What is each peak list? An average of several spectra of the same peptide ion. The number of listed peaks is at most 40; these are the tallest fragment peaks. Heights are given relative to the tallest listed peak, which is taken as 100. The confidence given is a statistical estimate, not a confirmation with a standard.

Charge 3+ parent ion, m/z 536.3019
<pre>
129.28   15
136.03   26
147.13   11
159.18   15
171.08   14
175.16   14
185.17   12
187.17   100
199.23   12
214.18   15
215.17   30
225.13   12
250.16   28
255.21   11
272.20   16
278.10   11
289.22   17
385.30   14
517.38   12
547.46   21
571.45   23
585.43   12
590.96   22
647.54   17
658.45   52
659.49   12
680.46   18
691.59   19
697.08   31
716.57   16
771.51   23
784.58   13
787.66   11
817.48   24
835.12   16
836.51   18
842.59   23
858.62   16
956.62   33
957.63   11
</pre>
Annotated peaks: 175.16 = y1, 272.20 = y2, 385.30 = y3, 571.45 = y5, 658.45 = y6, 771.51 = y7, 842.59 = y8, 956.62 = y9, 590.96 = y11++, 647.54 = y12++, 697.08 = y13++, 215.17 = b2, 836.51 = b8, 255.21 = y2-NH3, 187.17 = a2, 547.46 = y10++ or b11++, 659.49 = y6 iso1, 957.63 = y9 iso1
Suggested sequence: TLVLSHNALSGEIPR
Certainty: 99%
Chemical formula: C70H119N21O22
Theoretical neutral mass: 1605.8839 Da
Backbone bonds with an ion: 11 of 14
Order not shown by the fragments: T1-L2, S5-H6, G11-E12

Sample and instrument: The sample originates from Zea mays. The spectra were recorded with HCD fragmentation. Fragment m/z values are accurate only to about 0.5.